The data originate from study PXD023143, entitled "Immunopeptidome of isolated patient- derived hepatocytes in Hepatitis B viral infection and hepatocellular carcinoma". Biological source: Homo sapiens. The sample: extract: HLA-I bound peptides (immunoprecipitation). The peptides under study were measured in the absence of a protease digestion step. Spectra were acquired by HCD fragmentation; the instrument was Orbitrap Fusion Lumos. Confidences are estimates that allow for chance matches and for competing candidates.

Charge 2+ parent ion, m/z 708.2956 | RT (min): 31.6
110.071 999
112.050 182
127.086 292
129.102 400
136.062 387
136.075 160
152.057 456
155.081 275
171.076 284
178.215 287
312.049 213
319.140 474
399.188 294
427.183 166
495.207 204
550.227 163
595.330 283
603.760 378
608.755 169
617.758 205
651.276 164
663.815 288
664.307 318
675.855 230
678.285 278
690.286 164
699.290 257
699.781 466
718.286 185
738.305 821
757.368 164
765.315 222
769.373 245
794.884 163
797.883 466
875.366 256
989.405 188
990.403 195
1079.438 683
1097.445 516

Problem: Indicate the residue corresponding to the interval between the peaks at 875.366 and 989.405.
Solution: Gap 114.039: asparagine (N), residue mass 114.043.

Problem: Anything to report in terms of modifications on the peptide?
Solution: Yes, the peptide has cyclisation to pyroglutamate on the N-terminus.

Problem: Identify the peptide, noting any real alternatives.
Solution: [-17.0265]-QSDINHSTSGSHY
Probability: 0.99

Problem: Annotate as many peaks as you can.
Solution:
| m/z | ion |
|---|---|
| 319.14 | y_2 |
| 550.23 | y_5 |
| 651.28 | y_6 |
| 738.31 | y_7 |
| 875.37 | y_8 |
| 989.41 | y_9 |
| 495.21 | y_9^2 |
| 427.18 | b_4 |
| 678.29 | b_6 |
| 765.32 | b_7 |
| 1097.45 | b_11 |
| 617.76 | b_12^2 |
| 1079.44 | b_11-H2O |
| 608.76 | b_12-H2O^2 |
| 171.08 | a_2 |
| 399.19 | a_4 |
| 699.29 | parent-H2O^2 |
| 699.78 | parent-NH3^2 |
| 110.07 | immonium H |
| 136.08 | immonium Y |
| 990.40 | y_9 M+1 |

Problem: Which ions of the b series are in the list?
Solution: b4, b6, b7, b11 and b12.

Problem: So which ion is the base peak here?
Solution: m/z: 110.071 | Ion: immonium H | Description: the immonium ion of histidine

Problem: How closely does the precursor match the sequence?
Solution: From the calculated m/z, 708.2947, an error of +1.2 ppm follows.